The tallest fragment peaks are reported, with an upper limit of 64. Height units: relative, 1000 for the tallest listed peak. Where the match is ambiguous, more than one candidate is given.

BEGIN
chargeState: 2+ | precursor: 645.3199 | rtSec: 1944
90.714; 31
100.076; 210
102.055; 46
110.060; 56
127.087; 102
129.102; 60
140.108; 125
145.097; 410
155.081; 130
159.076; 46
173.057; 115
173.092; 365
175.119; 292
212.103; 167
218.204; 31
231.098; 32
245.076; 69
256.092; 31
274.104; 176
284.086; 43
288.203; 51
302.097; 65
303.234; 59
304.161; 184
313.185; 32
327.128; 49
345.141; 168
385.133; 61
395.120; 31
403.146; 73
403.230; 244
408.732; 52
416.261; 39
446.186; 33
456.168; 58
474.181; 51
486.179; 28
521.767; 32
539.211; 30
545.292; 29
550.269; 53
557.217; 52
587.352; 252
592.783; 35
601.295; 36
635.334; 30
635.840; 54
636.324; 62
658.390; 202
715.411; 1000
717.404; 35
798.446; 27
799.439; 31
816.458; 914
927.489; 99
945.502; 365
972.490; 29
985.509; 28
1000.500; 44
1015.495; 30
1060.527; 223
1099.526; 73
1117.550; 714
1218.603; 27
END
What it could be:
  ATGDETGAK[Propionyl]VER (probable, 90%)
Intensity explained: 84%; Cleavages seen: 11 of 11; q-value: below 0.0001; Taxon: Homo sapiens; Order taken from the database: none
Matched peaks: 175.119 y1; 304.161 y2; 403.230 y3; 587.352 y4; 658.390 y5; 715.411 y6; 816.458 y7; 408.732 y7²⁺; 945.502 y8; 1060.527 y9; 1117.550 y10; 1218.603 y11; 173.092 b2; 345.141 b4; 474.181 b5; 798.446 y7-H2O; 799.439 y7-NH3; 927.489 y8-H2O; 521.767 y9-H2O²⁺; 550.269 y10-H2O²⁺; 601.295 y11-NH3²⁺; 155.081 b2-H2O; 212.103 b3-H2O; 327.128 b4-H2O; 456.168 b5-H2O; 557.217 b6-H2O; 145.097 a2; 446.186 a5; 159.076 internal TG; 173.057 internal GD; 231.098 internal ET; 245.076 internal DE; 256.092 internal TGD-H2O; 274.104 internal TGD; 284.086 internal GDE-H2O; 302.097 internal GDE; 313.185 internal GAK[Propionyl]; 403.146 internal TGDE; 102.055 E immonium

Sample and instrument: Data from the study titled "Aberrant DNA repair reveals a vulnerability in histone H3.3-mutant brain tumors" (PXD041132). Species: Homo sapiens. Sample details: strain: U2OS; material: cells (histone gel bands from total extract). Proteolysis: trypsin. Precursors were fragmented using HCD; instrument: Q Exactive HF.